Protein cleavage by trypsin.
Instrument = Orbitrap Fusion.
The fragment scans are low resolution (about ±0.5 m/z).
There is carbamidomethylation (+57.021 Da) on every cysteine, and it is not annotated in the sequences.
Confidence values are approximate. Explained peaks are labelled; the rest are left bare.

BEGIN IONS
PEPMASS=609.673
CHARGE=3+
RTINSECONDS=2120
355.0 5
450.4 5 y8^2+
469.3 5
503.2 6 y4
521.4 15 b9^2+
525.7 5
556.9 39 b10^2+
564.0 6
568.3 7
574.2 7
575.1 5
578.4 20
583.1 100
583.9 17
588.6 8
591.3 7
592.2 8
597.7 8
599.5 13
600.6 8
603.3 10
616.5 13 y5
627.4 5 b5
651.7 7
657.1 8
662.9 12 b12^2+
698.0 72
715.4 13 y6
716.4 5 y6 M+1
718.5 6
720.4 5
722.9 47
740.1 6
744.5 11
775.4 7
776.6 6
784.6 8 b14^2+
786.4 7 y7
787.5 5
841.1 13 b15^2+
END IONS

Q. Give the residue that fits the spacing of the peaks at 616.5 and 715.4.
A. Gap 98.9: valine (V), residue mass 99.1.

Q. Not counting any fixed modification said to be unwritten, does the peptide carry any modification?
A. No, nothing to report.

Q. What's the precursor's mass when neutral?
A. It is 1825.997 Da, since (m/z − 1.00728) × 3 gives that value.

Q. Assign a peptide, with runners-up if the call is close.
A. YLVHNSDVLAVINELK - secure

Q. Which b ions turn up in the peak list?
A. b5, b9, b10, b12, b14 and b15.

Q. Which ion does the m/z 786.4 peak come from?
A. At m/z 786.4: y7, corresponding to the last 7 residues (AVINELK), charge 1+.

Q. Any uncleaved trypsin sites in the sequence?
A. Missed sites: 0.